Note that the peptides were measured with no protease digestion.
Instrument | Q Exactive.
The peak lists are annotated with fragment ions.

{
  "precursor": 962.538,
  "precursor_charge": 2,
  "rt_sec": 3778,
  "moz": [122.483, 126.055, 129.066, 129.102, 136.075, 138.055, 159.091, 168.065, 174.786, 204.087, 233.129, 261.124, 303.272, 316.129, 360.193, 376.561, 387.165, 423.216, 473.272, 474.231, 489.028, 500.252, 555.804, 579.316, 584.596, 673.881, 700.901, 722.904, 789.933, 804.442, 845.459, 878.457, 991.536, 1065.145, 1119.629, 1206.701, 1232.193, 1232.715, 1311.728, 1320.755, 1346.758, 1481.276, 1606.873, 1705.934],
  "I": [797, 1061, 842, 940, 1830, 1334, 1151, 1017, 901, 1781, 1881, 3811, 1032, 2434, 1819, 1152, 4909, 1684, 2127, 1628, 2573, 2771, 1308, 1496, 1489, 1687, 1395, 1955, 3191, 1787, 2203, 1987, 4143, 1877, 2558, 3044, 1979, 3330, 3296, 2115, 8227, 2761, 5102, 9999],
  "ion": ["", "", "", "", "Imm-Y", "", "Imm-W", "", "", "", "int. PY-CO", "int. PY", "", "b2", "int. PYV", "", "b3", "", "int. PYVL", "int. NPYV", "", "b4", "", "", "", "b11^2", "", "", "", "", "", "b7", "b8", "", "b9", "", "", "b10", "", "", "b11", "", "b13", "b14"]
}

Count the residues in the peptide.
The peptide has 16 residues.

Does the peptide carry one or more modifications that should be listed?
None.

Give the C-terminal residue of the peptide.
S, serine.

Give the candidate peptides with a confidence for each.
WEALIHQLKINPYVLS
Reliability: very strong, 99%

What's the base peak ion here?
The identity of the m/z 1705.934 peak is b14: the first 14 residues (WEALIHQLKINPYV), charge 1+.

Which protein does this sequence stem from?
Leucyl-cystinyl aminopeptidase (LNPEP, Q9UIQ6), residues 709 to 724.